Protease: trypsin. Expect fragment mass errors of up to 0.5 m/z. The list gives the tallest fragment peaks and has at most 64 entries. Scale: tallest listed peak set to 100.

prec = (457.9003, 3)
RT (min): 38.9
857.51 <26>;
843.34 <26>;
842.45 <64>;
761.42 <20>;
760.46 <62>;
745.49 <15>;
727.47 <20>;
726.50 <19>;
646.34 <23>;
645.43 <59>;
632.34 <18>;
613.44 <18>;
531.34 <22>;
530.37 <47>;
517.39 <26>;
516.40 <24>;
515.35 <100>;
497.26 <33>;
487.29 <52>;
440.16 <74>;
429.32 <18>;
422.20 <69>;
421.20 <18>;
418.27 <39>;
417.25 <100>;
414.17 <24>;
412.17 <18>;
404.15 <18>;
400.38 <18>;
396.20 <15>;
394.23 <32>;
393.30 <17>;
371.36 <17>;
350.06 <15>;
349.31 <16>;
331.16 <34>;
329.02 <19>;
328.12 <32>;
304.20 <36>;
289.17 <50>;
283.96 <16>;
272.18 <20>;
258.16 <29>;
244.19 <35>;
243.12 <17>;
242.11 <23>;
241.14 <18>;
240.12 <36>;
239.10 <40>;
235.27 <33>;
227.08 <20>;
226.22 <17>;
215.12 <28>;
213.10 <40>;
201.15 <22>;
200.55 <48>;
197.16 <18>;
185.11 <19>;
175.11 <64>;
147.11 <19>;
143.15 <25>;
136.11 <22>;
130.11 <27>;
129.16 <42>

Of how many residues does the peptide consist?
A total of 12 residues.

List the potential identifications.
SRSPSPDDILER
Est. probability: 99%

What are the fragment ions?
y1 (175.11), b2-H2O (226.22), b2 (244.19), b5^2+ (258.16), y2 (304.20), b3 (331.16), y3 (417.25), y3 isotope (418.27), y7^2+ or y11^3+ (429.32), b5-H2O (497.26), b5 (515.35), b5 isotope (516.40), y4 (530.37), y4 isotope (531.34), y5 (645.43), y5 isotope (646.34), b7 (727.47), y6 (760.46), y6 isotope (761.42), b8 (842.45), b8 isotope (843.34), y7 (857.51)

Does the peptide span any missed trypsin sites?
The number of missed sites is 1: after R2.